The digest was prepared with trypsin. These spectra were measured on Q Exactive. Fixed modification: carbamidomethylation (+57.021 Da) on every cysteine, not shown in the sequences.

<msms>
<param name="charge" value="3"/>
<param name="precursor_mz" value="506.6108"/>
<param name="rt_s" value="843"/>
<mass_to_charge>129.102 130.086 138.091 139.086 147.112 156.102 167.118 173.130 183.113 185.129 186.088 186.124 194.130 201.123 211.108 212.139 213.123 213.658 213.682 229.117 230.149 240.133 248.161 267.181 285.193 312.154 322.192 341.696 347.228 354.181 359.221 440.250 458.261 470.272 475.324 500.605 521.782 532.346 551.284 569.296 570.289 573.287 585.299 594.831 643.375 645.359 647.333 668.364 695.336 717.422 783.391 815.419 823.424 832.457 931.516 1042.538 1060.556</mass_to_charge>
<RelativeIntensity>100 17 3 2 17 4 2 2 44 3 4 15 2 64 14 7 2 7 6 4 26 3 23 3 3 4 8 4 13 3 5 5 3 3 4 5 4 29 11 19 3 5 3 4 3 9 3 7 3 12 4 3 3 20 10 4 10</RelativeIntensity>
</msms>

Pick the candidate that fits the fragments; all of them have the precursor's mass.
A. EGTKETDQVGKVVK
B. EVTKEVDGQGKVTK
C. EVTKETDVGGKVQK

Answer B: EVTKEVDGQGKVTK. Matched b and y ions stand at 2 for A, 14 for B and 8 for C.

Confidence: firm
Labelled peaks: y1-H2O = 129.102, y1-NH3 = 130.086, y1 = 147.112, internal-GQ = 186.088, internal-GK = 186.124, a2 = 201.123, b2-H2O = 211.108, b2 = 229.117, y2-H2O = 230.149, y2 = 248.161, internal-GKV = 285.193, b3-H2O = 312.154, y6-NH3++ = 322.192, y3 = 347.228, y7++ = 359.221, b4-H2O = 440.250, b4 = 458.261, y4 = 475.324, prec-H2O+++ = 500.605, y10-H2O++ = 521.782, y5 = 532.346, b5-H2O = 569.296, y11++ = 594.831, y6-NH3 = 643.375, y12++ = 645.359, b6-H2O = 668.364, y7 = 717.422, b7-H2O = 783.391, y8-NH3 = 815.419, y8 = 832.457, y9 = 931.516, y10-H2O = 1042.538, y10 = 1060.556